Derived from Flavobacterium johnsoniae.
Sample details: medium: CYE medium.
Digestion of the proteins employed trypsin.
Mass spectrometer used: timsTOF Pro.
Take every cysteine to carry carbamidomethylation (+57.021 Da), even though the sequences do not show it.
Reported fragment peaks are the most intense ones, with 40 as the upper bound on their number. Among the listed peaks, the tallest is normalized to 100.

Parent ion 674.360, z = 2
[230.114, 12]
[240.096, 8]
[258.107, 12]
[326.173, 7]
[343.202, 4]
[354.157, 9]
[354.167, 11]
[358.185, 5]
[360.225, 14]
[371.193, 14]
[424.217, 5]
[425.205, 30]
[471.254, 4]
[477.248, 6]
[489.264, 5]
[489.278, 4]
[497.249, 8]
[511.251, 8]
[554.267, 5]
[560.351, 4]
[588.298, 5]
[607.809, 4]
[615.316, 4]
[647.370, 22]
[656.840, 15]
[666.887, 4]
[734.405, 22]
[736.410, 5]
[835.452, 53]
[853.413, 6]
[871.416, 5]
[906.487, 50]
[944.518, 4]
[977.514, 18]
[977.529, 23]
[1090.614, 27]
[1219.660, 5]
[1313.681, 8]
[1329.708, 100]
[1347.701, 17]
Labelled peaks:
mz,ion
360.225,y3
560.351,y5
647.370,y6
734.405,y7
835.452,y8
906.487,y9
977.529,y10
489.264,y10^2
1090.614,y11
1219.660,y12
258.107,b2
371.193,b3
240.096,b2-H2O
354.167,b3-NH3
424.217,b4-H2O
425.205,b4-NH3
871.416,b9-H2O
230.114,a2
343.202,a3
Interpretation: QEIAATSSTVNVK (99%)
Modified residues: none
Chemical formula: C56H98N16O22
Matched intensity: 57%
Cleavages seen: 9 of 12
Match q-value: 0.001
Measured neutral mass: 1346.705 Da
Order taken from the database: T9-V10, N11-K13